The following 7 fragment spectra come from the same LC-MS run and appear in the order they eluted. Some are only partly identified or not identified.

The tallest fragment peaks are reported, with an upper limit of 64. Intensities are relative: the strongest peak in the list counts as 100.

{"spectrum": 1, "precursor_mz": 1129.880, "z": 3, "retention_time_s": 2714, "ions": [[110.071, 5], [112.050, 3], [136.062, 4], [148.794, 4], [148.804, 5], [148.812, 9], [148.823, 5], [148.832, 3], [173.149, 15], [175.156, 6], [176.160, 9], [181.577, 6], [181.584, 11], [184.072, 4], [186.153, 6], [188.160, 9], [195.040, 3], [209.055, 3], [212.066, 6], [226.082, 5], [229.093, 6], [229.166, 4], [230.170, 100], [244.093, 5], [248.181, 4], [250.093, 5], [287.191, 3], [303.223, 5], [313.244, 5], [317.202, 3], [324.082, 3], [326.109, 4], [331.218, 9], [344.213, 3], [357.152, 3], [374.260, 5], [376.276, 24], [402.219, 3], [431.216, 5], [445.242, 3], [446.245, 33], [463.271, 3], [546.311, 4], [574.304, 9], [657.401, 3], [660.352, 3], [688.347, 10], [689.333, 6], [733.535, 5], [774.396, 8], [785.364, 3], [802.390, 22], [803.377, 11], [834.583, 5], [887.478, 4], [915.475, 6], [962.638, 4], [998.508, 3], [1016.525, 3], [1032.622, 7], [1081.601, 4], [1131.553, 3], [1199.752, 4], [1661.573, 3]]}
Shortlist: {"(tmt)-TDQNNLTNNENQNNDNSS(ph)VQTK(tmt)K(tmt)": 0.50, "(tmt)-TDQNNLTNNENQNNDNS(ph)SVQTK(tmt)K(tmt)": 0.45}
Too few site-determining ions to place the modification firmly.
Fragment annotation (first sequence):
230.170 → cleaved tag
303.223 → a1
331.218 → b1
357.152 → internal-QNN
376.276 → y1
446.245 → b2
546.311 → a3
574.304 → b3
660.352 → a4
688.347 → b4
733.535 → y2
774.396 → a5
785.364 → b5-NH3
802.390 → b5
834.583 → y3
887.478 → a6
915.475 → b6
962.638 → y4
998.508 → b7-H2O
1016.525 → b7

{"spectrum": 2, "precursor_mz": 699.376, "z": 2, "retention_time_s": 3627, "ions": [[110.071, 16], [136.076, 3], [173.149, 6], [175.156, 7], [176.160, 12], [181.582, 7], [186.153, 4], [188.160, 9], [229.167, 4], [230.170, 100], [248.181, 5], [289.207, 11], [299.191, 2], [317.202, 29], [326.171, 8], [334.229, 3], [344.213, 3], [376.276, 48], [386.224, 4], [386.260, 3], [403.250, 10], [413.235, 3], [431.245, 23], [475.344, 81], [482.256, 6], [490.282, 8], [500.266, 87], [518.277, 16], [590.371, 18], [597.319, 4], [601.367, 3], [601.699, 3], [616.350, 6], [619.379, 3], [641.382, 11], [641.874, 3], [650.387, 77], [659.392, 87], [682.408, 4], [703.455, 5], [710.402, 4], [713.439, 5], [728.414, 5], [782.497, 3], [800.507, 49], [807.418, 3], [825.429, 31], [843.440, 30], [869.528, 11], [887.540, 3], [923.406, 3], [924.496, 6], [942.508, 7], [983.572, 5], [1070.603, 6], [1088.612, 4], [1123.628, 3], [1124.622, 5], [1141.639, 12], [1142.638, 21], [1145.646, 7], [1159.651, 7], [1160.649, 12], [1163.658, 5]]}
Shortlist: {"(tmt)-SNS(ph)PLDVK(tmt)": 0.99}
Fragment annotation:
230.170 → cleaved tag
289.207 → a1
317.202 → b1
326.171 → internal-PLD
376.276 → y1
403.250 → a2
413.235 → b2-H2O
431.245 → b2
475.344 → y2
500.266 → b3-H3PO4
590.371 → y3
597.319 → b4-H3PO4
650.387 → precursor-H3PO4(2+)
703.455 → y4
710.402 → b5-H3PO4
782.497 → y5-H2O
800.507 → y5
825.429 → b6-H3PO4
869.528 → y6-H3PO4
923.406 → b6
924.496 → b7-H3PO4
983.572 → y7-H3PO4

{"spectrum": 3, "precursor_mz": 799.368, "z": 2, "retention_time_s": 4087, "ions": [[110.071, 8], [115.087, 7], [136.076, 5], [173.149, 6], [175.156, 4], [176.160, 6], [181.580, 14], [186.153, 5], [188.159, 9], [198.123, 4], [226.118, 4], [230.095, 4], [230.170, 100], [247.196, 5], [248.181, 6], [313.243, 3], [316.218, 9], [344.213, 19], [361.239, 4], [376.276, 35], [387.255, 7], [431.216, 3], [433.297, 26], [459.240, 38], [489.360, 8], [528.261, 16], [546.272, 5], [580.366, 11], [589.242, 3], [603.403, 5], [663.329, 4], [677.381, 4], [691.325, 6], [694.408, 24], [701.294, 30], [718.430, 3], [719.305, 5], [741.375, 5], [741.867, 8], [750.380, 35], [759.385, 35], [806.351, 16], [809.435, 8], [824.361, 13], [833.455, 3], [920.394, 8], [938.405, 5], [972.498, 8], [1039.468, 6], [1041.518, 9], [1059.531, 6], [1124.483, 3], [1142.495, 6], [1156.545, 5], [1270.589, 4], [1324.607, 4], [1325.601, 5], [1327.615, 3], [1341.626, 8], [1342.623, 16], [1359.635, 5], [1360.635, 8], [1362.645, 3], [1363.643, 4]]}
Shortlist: {"(tmt)-NDS(ph)YDNFGK(tmt)": 0.99}
Fragment annotation:
136.076 → Y immonium
230.170 → cleaved tag
316.218 → a1
344.213 → b1
376.276 → y1
433.297 → y2
459.240 → b2
528.261 → b3-H3PO4
580.366 → y3
677.381 → y4-NH3
691.325 → b4-H3PO4
694.408 → y4
750.380 → precursor-H3PO4(2+)
806.351 → b5-H3PO4
809.435 → y5
920.394 → b6-H3PO4
972.498 → y6
1041.518 → y7-H3PO4
1124.483 → b8-H3PO4
1156.545 → y8-H3PO4

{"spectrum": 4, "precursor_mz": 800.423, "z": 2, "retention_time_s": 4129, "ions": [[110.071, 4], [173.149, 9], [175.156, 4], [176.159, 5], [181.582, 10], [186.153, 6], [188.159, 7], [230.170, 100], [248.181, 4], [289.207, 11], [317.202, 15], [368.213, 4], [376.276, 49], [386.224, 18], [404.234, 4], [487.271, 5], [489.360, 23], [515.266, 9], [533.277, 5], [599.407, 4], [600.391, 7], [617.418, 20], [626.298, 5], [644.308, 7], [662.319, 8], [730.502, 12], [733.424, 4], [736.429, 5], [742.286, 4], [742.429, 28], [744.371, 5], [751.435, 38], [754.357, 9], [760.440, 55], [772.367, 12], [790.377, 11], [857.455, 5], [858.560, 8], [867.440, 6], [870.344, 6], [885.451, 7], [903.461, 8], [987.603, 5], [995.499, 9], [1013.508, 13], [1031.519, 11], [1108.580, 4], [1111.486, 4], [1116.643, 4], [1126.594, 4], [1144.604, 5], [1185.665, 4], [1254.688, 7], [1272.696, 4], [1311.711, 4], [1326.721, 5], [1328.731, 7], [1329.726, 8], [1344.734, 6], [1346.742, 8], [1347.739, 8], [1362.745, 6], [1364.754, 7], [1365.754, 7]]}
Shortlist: {"(tmt)-SS(ph)EEQLQIK(tmt)": 0.99}
Fragment annotation:
230.170 → cleaved tag
289.207 → a1
317.202 → b1
376.276 → y1
386.224 → b2-H3PO4
489.360 → y2
515.266 → b3-H3PO4
599.407 → y3-H2O
600.391 → y3-NH3
617.418 → y3
644.308 → b4-H3PO4
730.502 → y4
742.286 → b4
751.435 → precursor-H3PO4(2+)
772.367 → b5-H3PO4
858.560 → y5
870.344 → b5
885.451 → b6-H3PO4
987.603 → y6
1013.508 → b7-H3PO4
1111.486 → b7
1116.643 → y7
1126.594 → b8-H3PO4
1185.665 → y8-H3PO4

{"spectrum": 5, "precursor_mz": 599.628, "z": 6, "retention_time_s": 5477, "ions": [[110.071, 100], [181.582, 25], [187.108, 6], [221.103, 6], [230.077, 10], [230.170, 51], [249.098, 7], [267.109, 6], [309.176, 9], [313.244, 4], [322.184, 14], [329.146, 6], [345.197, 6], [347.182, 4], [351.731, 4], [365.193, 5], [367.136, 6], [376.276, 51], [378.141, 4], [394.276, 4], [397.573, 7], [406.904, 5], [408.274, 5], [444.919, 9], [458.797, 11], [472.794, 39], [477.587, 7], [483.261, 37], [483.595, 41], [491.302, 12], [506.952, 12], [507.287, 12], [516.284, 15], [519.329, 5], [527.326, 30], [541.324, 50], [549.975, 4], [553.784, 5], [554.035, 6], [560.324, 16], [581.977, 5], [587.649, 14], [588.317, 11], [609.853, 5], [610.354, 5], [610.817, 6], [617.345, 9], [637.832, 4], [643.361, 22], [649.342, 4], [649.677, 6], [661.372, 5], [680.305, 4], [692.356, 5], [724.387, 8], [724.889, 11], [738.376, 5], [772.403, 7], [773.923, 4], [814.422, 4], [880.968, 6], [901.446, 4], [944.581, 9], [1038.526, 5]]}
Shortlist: {"(tmt)-DK(tmt)IEHHNDVVDQGEHVQHEETS(ph)DK(tmt)": 0.90, "(tmt)-DK(tmt)IEHHNDVVDQGEHVQHEET(ph)SDK(tmt)": 0.10}
Too few site-determining ions to place the modification firmly.
Fragment annotation (first sequence):
110.071 → H immonium
230.077 → internal-ND
230.170 → cleaved tag
249.098 → internal-EH-H2O
267.109 → internal-EH
329.146 → internal-NDV
345.197 → b1
351.731 → b2(2+)
365.193 → internal-HVQ
367.136 → internal-HND
376.276 → y1
406.904 → b6(3+)
408.274 → b3(2+)
444.919 → b7(3+)
472.794 → b4(2+)
483.261 → b8(3+)
483.595 → b8(3+) 13C
491.302 → y2
516.284 → b9(3+)
541.324 → b5(2+)
560.324 → y3-H3PO4
587.649 → b11(3+)
609.853 → b6(2+)
610.354 → b6(2+) 13C
649.342 → b13(3+)
649.677 → b13(3+) 13C
661.372 → y4-H3PO4
692.356 → b14(3+)
724.387 → b8(2+)
724.889 → b8(2+) 13C
773.923 → b9(2+)
880.968 → b11(2+)
944.581 → b4

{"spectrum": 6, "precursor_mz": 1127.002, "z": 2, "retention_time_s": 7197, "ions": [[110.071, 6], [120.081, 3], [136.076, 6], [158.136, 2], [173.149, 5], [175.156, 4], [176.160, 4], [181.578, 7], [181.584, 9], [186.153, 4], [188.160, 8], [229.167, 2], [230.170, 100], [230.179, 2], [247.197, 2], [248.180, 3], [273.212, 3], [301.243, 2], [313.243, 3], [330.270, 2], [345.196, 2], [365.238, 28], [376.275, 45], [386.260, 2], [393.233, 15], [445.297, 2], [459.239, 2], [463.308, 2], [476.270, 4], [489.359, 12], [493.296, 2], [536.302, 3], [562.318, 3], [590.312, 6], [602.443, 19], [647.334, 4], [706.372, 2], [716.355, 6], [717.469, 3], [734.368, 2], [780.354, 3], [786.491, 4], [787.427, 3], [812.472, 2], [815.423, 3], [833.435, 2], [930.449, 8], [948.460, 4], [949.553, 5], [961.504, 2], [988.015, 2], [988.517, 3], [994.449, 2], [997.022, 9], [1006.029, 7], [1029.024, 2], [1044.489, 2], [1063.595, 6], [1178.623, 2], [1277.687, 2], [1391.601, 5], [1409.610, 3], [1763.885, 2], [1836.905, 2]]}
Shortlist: {"(tmt)-YM(ox)NGS(ph)VDNYS(ph)DLIK(tmt)": 0.99}
Fragment annotation:
136.076 → Y immonium
230.170 → cleaved tag
365.238 → a1
376.275 → y1
393.233 → b1
476.270 → b2-CH4SO
489.359 → y2
590.312 → b3-CH4SO
602.443 → y3
647.334 → b4-CH4SO
717.469 → y4
780.354 → b5-H3PO4
786.491 → y5-H3PO4
949.553 → y6-H3PO4
994.449 → b7-H3PO4
1063.595 → y7-H3PO4
1178.623 → y8-H3PO4
1277.687 → y9-H3PO4

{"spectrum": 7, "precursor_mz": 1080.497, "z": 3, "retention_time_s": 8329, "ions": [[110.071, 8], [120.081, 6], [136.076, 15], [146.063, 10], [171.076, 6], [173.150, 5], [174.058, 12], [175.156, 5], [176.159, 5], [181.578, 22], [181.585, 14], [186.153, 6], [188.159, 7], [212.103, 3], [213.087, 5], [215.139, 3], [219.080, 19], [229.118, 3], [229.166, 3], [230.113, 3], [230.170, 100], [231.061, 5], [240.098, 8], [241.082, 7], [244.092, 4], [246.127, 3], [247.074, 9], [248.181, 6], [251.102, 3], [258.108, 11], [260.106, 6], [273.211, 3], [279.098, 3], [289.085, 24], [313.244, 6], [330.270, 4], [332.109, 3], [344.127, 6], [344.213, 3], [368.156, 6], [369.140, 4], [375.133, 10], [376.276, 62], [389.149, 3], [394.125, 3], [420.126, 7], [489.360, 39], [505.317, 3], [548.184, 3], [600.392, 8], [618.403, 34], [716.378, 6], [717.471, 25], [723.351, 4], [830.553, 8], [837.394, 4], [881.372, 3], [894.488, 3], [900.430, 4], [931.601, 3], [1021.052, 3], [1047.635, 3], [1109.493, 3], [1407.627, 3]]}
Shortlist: {"(ac)-MDMQEQIS(ph)DK(tmt)GADDYDDTLVELK(tmt)": 0.75, "(ac)-MDMQEQISDK(tmt)GADDY(ph)DDTLVELK(tmt)": 0.10, "anything else": 0.15}
Too few site-determining ions to place the modification firmly.
Fragment annotation (first sequence):
136.076 → Y immonium
146.063 → a1
174.058 → b1
230.170 → cleaved tag
244.092 → internal-GAD
289.085 → b2
332.109 → internal-DDT
375.133 → internal-DMQ
376.276 → y1
389.149 → internal-MQE
394.125 → internal-DDY
420.126 → b3
489.360 → y2
548.184 → b4
600.392 → y3-H2O
618.403 → y3
717.471 → y4
830.553 → y5
931.601 → y6

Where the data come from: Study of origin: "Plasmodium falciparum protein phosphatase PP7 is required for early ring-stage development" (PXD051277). The sample comes from Plasmodium falciparum 3D7. The study examines the role of the calcium-dependent phosphatase PP7 in asexual blood-stage Plasmodium falciparum using a rapamycin-inducible DiCre gene disruption line. Schizonts from vehicle (DMSO) and rapamycin-treated PP7-HA:loxP parasites (five replicates each) were pooled into one TMT10plex set for phosphoproteomics, so each run mixes both conditions. Experimental condition: strain: 3D7 DiCre PP7-HA:loxP; material: schizonts (saponin-lysed parasite pellet); medium: RPMI 1640 with Albumax II in human erythrocytes; extract: SMOAC phosphopeptide enrichment, basic reversed-phase fractionation; tmt channels: vehicle (DMSO) vs rapamycin-induced PP7 disruption, 5 each; fraction: fraction 4. Enzyme: trypsin. The spectra come from Orbitrap Eclipse, and fragmentation was by HCD.